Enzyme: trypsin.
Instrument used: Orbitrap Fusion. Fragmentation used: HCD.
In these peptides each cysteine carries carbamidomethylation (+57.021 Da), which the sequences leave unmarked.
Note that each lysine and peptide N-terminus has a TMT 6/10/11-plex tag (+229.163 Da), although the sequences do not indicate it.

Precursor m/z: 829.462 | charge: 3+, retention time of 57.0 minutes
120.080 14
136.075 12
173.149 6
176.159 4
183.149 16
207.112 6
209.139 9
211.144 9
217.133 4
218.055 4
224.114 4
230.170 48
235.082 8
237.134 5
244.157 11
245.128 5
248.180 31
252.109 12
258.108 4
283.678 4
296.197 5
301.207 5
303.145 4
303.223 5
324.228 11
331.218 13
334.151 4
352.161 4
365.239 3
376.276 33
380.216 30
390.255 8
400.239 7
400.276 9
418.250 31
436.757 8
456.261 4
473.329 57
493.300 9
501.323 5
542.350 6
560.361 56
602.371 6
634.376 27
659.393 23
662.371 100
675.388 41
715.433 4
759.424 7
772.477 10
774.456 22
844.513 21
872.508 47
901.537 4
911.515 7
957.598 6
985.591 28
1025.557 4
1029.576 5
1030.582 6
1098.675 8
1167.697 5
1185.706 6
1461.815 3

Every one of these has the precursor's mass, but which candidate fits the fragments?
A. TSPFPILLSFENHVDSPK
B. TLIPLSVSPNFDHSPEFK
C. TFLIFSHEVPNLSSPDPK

Result: A, TSPFPILLSFENHVDSPK. Count of matched b and y ions: 17 for A, 2 for B and 3 for C.

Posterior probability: 99%
Peak labels: 120.080 imm. F, 183.149 int(PI-CO), 209.139 int(HV-CO), 211.144 int(PI), 217.133 int(PF-CO), 224.114 int(NH-CO), 230.170 whole tag, 237.134 int(HV), 245.128 int(PF), 252.109 int(NH), 303.223 a1+, 324.228 int(PIL), 331.218 b1+, 352.161 int(HVD), 376.276 y1+, 390.255 a2+, 400.239 b2-H2O+, 418.250 b2+, 456.261 y6++, 473.329 y2+, 542.350 y3-H2O+, 560.361 y3+, 634.376 a4+, 662.371 b4+, 675.388 y4+, 759.424 b5+, 774.456 y5+, 844.513 a6+, 872.508 b6+, 911.515 y6+, 957.598 a7+, 985.591 b7+, 1025.557 y7+, 1098.675 b8+, 1167.697 b9-H2O+, 1185.706 b9+, 1461.815 b11+